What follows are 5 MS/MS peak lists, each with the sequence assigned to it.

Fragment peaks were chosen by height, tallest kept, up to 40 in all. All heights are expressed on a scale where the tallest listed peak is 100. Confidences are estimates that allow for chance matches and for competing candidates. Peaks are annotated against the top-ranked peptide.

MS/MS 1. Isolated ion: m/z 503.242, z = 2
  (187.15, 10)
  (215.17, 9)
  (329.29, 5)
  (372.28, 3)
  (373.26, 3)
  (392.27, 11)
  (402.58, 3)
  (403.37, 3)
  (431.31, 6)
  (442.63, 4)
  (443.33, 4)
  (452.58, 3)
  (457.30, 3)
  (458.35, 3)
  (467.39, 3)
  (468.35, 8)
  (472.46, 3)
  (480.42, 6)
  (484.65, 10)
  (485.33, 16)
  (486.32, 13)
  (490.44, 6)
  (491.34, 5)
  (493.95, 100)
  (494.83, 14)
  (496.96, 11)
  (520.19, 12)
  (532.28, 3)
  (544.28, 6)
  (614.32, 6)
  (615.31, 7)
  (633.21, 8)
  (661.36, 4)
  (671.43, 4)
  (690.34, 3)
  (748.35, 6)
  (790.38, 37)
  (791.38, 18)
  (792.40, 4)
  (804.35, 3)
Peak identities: precursor-H2O++ 493.95, y4 520.19, y3 392.27, b5-H2O 468.35, y5 633.21, y5-H2O 615.31, y6 748.35, y7++ 431.31, b6 614.32, b7 671.43, b4 373.26
Best match: GSLDIQGC(+57.02)R
Est. probability: 0.99
PTMs: carbamidomethylation on C8
Formula: C39H68N14O15S
Calculated mass: 1004.4709 Da
Cleavages seen: 6 of 8
Order not shown by the fragments: G1-S2, C8-R9

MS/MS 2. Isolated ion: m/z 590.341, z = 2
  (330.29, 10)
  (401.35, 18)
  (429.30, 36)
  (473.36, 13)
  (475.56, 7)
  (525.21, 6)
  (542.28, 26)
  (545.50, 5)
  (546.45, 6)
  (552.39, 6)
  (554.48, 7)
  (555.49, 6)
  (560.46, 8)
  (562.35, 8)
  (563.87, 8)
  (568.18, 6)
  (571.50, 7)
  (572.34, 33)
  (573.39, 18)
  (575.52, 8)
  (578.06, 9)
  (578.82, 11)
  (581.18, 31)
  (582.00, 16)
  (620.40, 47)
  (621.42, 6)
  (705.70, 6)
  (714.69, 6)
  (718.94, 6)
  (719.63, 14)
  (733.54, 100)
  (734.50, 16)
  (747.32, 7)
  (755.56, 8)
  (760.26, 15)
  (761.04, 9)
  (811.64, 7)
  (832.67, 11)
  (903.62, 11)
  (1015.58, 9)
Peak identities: y6 733.54, y5 620.40, b4-H2O 429.30, precursor-H2O++ 581.18, b5-H2O 542.28, y6 M+1 734.50, y4 473.36, y7 832.67, y8 903.62, b3-H2O 330.29, b9-H2O 1015.58, b5 560.46, y5 M+1 621.42
Best match: EFAVLFNLVK
Est. probability: 0.99
PTMs: none
Formula: C58H90N12O14
Calculated mass: 1178.6699 Da
Cleavages seen: 5 of 9
Order not shown by the fragments: E1-F2, N7-K10

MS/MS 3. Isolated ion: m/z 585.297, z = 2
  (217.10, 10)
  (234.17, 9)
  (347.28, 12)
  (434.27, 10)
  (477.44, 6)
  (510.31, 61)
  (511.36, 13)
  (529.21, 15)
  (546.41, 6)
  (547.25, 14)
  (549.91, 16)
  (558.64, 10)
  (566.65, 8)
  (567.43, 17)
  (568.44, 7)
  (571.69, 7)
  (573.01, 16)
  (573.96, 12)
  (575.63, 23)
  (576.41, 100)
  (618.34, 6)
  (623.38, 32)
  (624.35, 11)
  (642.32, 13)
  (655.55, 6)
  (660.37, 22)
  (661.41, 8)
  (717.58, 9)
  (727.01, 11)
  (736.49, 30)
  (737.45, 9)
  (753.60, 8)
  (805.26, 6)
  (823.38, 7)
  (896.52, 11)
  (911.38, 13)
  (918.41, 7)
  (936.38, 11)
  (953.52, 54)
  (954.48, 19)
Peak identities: precursor-H2O++ 576.41, y4 510.31, y8 953.52, y5 623.38, y6 736.49, b6 660.37, y8 M+1 954.48, b5-H2O 529.21, b5 547.25, b6-H2O 642.32, y4 M+1 511.36, y3 347.28, y5 M+1 624.35, b8 936.38, y7 896.52, b2 217.10, b4 434.27, y2 234.17, y6 M+1 737.45, b6 M+1 661.41, b8-H2O 918.41, b7 823.38, y8++ 477.44, b7-H2O 805.26
Best match: TDGC(+57.02)LIYLSK
Est. probability: 0.99
PTMs: carbamidomethylation on C4
Formula: C51H84N12O17S
Calculated mass: 1168.5798 Da
Cleavages seen: 7 of 9
Order not shown by the fragments: T1-D2, S9-K10

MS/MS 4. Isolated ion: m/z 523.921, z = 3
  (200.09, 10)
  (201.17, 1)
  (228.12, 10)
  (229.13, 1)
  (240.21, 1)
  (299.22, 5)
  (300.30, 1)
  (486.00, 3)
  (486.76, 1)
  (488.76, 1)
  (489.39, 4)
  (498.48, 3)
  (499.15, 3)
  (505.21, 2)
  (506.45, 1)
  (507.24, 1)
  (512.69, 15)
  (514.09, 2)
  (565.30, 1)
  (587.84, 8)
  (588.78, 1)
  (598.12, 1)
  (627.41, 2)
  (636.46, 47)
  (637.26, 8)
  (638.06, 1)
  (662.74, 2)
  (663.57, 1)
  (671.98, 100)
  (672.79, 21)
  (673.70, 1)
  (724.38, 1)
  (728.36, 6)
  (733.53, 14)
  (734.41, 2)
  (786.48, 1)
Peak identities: y12++ 671.98, y6 or y11++ 636.46, a2 200.09, b2 228.12, y10++ 587.84, y13++ 728.36, b3 299.22, y13+++ 486.00
Best match: NLAPHWQSAASEMK
Est. probability: 0.90
PTMs: none
Formula: C68H104N20O21S
Calculated mass: 1568.7406 Da
Cleavages seen: 4 of 13
Order not shown by the fragments: H5-K14

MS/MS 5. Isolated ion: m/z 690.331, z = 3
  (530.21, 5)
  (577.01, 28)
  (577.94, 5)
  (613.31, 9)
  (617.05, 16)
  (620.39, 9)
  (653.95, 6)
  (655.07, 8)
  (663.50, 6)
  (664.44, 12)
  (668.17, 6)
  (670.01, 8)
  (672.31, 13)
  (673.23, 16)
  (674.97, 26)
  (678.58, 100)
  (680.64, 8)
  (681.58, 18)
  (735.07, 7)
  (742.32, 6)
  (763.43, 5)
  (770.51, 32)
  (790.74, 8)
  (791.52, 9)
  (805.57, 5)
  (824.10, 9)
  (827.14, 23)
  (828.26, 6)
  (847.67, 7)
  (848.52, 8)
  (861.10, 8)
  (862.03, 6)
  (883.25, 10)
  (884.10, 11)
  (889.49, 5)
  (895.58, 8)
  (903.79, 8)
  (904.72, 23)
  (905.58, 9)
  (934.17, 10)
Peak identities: y12++ 770.51, y13++ 827.14, b15++ 904.72, b11++ 664.44, y15++ 934.17, y5 613.31, b14++ 861.10, y6 742.32, b5 530.21, y7 889.49
Best match: DSTLIPHVMWFEYTSSR
Est. probability: 0.99
PTMs: none
Formula: C94H137N23O28S
Calculated mass: 2067.9724 Da
Cleavages seen: 8 of 16
Order not shown by the fragments: D1-S2, T3-L4, P6-W10, Y13-T14, S16-R17

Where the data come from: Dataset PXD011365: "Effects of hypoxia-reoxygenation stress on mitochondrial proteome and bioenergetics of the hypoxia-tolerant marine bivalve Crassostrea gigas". Species sampled: Magallana gigas. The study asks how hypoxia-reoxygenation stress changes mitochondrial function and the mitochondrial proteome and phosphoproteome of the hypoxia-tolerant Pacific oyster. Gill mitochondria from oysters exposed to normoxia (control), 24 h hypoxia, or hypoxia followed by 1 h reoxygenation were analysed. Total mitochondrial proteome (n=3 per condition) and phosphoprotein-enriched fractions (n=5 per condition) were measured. Proteins were subjected to digestion with trypsin. Fragment tolerance: 0.5 m/z.